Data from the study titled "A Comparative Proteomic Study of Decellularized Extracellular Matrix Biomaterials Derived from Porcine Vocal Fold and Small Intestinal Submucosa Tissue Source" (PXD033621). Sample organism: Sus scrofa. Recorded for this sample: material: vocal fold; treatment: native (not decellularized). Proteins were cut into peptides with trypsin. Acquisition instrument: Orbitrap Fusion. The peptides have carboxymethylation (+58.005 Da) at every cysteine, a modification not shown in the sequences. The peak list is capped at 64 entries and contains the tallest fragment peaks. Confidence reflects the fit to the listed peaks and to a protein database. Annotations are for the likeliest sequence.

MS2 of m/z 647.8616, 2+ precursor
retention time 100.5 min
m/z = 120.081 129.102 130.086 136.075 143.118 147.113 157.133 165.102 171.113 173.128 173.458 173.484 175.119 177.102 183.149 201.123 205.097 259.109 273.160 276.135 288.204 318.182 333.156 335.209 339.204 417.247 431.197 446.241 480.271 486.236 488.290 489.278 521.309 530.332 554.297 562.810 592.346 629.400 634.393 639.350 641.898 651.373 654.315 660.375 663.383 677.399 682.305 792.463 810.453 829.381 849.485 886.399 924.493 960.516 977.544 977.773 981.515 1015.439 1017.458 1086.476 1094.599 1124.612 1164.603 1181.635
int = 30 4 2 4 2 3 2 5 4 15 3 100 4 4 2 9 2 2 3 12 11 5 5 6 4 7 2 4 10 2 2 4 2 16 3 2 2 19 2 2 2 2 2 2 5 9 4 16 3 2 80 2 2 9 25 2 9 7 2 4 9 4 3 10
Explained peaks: y1 +R (175.119), y2 +L (288.204), y3 +E (417.247), y4 +L (530.332), y5 +V (629.400), y6 +Y (792.463), y7 +G (849.485), y8 +Q (977.544), y8^2+ (489.278), y9 +F (1124.612), y9^2+ (562.810), y10 +G (1181.635), b2 +LG (171.113), b3 +F (318.182), b4 +Q (446.241), y8-NH3 (960.516), y8-H2O^2+ (480.271), y9-NH3^2+ (554.297), y10-NH3 (1164.603), b5-NH3 (486.236), a2 (143.118), parent-NH3^2+ (639.350), int. GF-CO (177.102), int. GF (205.097), int. FQ (276.135), int. GFQ (333.156), immonium F (120.081), immonium Y (136.075)
Likeliest peptide: LGFQGYVLELR
Assignment confidence: 99%
Elemental formula: C61H95N15O16
Error: +0.4 ppm
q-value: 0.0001
Measured neutral mass: 1293.709 Da
Probable co-eluting peptide: TVLGNFAAFVQK/2 at m/z 647.86, with y1 (147.113), b2 (201.123), y4 (521.309), y5 (592.346), y6 (663.383), y7 (810.453), y8 (924.493), y9 (981.515), y10 (1094.599)